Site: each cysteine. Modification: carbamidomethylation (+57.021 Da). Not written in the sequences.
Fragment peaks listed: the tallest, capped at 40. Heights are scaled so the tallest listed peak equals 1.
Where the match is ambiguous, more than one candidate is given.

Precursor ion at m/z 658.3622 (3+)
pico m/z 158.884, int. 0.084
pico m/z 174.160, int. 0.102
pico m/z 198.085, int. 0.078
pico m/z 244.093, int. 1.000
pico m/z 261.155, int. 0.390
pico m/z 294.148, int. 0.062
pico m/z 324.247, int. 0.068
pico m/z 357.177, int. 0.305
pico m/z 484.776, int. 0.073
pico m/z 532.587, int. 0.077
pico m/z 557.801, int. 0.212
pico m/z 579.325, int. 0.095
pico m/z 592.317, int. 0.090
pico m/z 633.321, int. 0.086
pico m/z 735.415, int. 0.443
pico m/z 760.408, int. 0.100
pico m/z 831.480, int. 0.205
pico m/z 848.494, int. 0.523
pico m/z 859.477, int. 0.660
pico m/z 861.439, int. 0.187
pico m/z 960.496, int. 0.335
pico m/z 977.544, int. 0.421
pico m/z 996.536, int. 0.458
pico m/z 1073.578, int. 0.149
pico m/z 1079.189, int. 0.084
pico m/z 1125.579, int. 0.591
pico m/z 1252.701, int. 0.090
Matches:
1. (pyro)-QLRPNPAVHELGVAYGLR, 90%
Modifications: cyclisation to pyroglutamate on the N-terminus
Monoisotopic mass: 1972.0643 Da
Precursor mass error: +0.2 ppm
Explained intensity: 55%
Taxon: Caenorhabditis elegans
Residues whose order the peaks leave open: Q1-N5, P6-A7, G12-V13, A14-R18
Explained peaks: y10^2 = 557.801, y5 = 579.325, b5 = 592.317, y7 = 735.415, b7 = 760.408, y8-NH3 = 831.480, y8 = 848.494, b8 = 859.477, y9 = 977.544, b9 = 996.536, b10 = 1125.579

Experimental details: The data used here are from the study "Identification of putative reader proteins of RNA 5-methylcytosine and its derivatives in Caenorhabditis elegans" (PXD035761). The sample originates from Caenorhabditis elegans. Recorded for this sample: material: whole worm lysate, RNA bait pulldown; time: gravid adult; medium: NGM plates with E. coli HB101. Proteolytic enzyme: trypsin. Instrument | Q Exactive. Charge deconvolution was applied to those fragments whose charge was readable.